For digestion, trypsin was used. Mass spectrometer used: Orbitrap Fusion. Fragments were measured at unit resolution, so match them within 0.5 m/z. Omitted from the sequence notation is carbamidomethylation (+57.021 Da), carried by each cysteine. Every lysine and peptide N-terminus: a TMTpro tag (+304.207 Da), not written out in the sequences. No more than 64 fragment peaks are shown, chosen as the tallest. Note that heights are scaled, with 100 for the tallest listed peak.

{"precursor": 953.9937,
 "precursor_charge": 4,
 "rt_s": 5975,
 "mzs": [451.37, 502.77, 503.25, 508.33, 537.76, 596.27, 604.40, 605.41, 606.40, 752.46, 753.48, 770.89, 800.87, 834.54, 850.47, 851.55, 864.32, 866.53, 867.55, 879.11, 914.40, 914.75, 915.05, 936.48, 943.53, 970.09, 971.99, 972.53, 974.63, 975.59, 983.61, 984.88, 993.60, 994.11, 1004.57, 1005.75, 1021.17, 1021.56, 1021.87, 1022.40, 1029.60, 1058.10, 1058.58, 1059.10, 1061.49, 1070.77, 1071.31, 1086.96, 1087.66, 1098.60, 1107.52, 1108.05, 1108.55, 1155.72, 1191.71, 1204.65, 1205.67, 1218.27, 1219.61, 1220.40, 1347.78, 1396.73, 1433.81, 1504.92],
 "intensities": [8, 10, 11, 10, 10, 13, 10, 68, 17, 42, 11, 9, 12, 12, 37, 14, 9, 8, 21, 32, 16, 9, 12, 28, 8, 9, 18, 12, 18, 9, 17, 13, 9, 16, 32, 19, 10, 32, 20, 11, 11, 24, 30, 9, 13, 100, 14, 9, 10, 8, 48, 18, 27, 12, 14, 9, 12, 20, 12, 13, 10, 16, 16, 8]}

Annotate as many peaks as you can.
605.41 (y3), 1107.52 (b18^2+), 752.46 (y4), 850.47 (y13^2+ or y5-NH3), 879.11 (b13^2+), 1004.57 (y6), 1021.56 (b26^3+), 936.48 (y15^2+), 867.55 (y5), 1005.75 (y6 iso1), 914.40 (b14^2+), 1433.81 (b10), 1191.71 (b8), 1155.72 (b19^2+), 753.48 (y4 iso1), 502.77 (y6^2+), 508.33 (y2), 1204.65 (y8), 993.60 (b6 or y16^2+), 1504.92 (b11), 451.37 (y1)

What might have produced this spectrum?
  LESEETVVLEAHDANGDVPVTVTVHDFPGK (confidence 90%)

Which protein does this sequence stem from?
Complement C3 (C3, H9EXI6), residues 36 to 65 (not unique: other genes encoding it, 1).